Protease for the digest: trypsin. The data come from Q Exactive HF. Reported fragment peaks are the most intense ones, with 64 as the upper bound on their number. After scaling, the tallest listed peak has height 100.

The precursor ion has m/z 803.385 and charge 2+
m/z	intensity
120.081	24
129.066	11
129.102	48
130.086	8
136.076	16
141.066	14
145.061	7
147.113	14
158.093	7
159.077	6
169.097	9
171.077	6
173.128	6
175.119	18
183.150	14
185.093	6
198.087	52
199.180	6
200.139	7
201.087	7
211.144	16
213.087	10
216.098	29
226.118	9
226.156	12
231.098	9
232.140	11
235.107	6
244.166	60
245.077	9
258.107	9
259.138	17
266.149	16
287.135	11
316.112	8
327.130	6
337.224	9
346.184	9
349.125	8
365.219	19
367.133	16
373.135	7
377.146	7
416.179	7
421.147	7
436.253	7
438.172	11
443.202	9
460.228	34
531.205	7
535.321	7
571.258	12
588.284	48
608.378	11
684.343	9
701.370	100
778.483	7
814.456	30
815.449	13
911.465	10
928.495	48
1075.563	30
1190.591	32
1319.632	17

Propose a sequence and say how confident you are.
1. ASGAEDFNILQNNGR	99%

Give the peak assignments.
120.081 = imm F | 129.066 = int(GA) | 141.066 = b2-H2O | 145.061 = int(SG) | 158.093 = y1-NH3 | 159.077 = b2 | 175.119 = y1 | 198.087 = b3-H2O | 201.087 = int(AE) | 216.098 = b3 | 232.140 = y2 | 245.077 = int(ED) | 258.107 = int(GAE) | 259.138 = a4 | 287.135 = b4 | 316.112 = int(AED) | 346.184 = y3 | 373.135 = int(GAED) | 377.146 = int(DFN) | 416.179 = b5 | 443.202 = y4-NH3 | 460.228 = y4 | 531.205 = b6 | 571.258 = y5-NH3 | 588.284 = y5 | 684.343 = y6-NH3 | 701.370 = y6 | 814.456 = y7 | 911.465 = y8-NH3 | 928.495 = y8 | 1075.563 = y9 | 1190.591 = y10 | 1319.632 = y11

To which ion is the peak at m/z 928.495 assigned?
Ion y8 is the peak at m/z 928.495: the last 8 residues (NILQNNGR), charge 1+.

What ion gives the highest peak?
What appears at m/z 701.370 is y6, namely the last 6 residues (LQNNGR), charge 1+.

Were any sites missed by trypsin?
No missed cleavages.